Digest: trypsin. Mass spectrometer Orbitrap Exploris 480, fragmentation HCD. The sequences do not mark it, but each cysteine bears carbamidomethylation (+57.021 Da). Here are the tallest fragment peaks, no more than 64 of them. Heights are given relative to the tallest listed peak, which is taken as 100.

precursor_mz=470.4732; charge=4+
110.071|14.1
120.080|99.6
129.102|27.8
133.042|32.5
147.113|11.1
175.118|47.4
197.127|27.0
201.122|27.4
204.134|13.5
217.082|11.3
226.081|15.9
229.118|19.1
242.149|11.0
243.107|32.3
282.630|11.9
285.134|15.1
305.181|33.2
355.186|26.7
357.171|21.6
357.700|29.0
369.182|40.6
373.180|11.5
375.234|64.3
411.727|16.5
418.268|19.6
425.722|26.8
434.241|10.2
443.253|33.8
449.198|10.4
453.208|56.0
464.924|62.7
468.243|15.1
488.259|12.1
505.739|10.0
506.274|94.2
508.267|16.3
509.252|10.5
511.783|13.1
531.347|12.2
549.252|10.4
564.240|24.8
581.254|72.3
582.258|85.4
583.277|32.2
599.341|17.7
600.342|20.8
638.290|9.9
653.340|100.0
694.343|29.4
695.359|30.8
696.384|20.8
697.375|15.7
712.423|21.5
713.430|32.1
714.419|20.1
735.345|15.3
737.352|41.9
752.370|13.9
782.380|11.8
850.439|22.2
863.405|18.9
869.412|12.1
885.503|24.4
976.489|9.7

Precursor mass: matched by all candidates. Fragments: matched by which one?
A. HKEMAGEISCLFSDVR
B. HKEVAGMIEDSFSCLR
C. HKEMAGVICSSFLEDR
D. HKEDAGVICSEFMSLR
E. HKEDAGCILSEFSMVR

Option D.

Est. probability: 99%
Annotation: y1 = 175.118 | y3 = 375.234 | y4 = 506.274 | y5 = 653.340 | y6 = 782.380 | y7 = 869.412 | b6 = 638.290 | b7 = 737.352 | b7++ = 369.182 | b8 = 850.439 | b8++ = 425.722 | b9++ = 505.739 | b10++ = 549.252 | y4-H2O = 488.259 | b5-NH3 = 564.240 | H immonium = 110.071 | F immonium = 120.080 | C(cam) immonium = 133.042